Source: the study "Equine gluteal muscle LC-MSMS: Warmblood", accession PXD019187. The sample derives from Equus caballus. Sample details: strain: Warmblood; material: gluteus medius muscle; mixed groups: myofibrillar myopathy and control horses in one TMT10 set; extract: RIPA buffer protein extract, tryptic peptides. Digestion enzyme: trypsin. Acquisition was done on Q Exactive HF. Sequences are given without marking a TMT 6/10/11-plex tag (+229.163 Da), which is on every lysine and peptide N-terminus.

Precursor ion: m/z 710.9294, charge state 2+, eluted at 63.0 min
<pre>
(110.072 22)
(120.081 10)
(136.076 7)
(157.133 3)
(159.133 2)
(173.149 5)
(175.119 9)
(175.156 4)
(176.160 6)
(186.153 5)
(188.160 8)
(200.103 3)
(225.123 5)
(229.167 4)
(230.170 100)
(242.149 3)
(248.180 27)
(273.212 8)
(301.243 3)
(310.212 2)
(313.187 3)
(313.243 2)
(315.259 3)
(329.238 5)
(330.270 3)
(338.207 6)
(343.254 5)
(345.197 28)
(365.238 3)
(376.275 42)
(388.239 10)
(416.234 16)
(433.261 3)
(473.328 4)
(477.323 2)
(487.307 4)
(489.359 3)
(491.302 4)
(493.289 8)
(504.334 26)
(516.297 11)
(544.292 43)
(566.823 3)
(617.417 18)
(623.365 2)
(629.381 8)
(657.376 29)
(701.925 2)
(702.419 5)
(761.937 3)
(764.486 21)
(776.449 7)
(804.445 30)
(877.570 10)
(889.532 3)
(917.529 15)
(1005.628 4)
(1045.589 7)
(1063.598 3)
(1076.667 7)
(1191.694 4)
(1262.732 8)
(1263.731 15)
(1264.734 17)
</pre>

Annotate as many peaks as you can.
376.275 (y1 +K) | 504.334 (y2 +Q) | 617.417 (y3 +I) | 764.486 (y4 +F) | 877.570 (y5 +L) | 1005.628 (y6 +Q) | 1076.667 (y7 +A) | 345.197 (b1 +D) | 416.234 (b2 +A) | 544.292 (b3 +Q) | 657.376 (b4 +L) | 804.445 (b5 +F) | 917.529 (b6 +I) | 1045.589 (b7 +Q) | 487.307 (y2-NH3) | 388.239 (a2) | 516.297 (a3) | 629.381 (a4) | 776.449 (a5) | 889.532 (a6) | 701.925 (parent-H2O²⁺) | 702.419 (parent-NH3²⁺) | 200.103 (internal AQ) | 242.149 (internal QL) | 313.187 (internal AQL) | 120.081 (immonium F) | 230.170 (cleaved tag)

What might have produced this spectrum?
DAQLFIQK 99%

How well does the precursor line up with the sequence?
The m/z should be 710.9318 in theory, so the error is -3.4 ppm.

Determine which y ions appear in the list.
y1, y2, y3, y4, y5, y6 and y7.

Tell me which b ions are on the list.
b1, b2, b3, b4, b5, b6 and b7.

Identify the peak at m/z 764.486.
What appears at m/z 764.486 is y4, namely the last 4 residues (FIQK), charge 1+.